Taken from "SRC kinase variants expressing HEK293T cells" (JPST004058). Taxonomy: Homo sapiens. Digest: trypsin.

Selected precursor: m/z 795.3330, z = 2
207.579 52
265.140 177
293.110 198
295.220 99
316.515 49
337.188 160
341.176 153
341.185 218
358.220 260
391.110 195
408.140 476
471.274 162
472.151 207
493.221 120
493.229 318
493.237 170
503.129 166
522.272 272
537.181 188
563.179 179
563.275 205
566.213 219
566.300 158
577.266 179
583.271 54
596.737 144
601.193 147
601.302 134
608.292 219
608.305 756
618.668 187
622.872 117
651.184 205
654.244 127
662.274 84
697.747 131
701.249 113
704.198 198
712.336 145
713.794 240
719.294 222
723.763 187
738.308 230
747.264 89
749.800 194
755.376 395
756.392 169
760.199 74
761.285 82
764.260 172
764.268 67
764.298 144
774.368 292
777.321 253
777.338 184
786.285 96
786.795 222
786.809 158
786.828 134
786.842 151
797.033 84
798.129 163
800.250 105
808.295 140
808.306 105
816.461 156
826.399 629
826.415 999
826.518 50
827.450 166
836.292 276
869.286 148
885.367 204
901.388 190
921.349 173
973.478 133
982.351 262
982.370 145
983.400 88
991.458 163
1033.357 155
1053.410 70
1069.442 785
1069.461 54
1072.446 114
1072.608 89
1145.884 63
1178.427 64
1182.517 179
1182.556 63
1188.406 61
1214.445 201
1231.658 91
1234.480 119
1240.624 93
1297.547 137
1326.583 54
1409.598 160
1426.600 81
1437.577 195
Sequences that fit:
1. YEDLY[Phospho]AFSYNPK	0.99
PTMs: phosphorylation on Y5 | Calculated mass: 1588.6487 Da | Intensity explained: 31% | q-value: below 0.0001 | From protein: Phosphatidylinositol-3,5-bisphosphate 3-phosphatase MTMR6 (MTMR6, Q9Y217) | Location: 104-115 | Order taken from the database: S8-K12
What each peak is: 826.415 [y7], 1069.442 [y8], 608.305 [y5], 408.140 [b3], 755.376 [y6], 982.351 [b7], 713.794 [y11^2+], 341.185 [y3-NH3], 472.151 [DLY[Phospho] internal], 1214.445 [b9-H2O], 293.110 [b2], 1182.517 [y9], 764.260 [b5], 601.193 [EDLY[Phospho] internal], 1297.547 [y10], 786.828 [p-NH3^2+], 1426.600 [y11]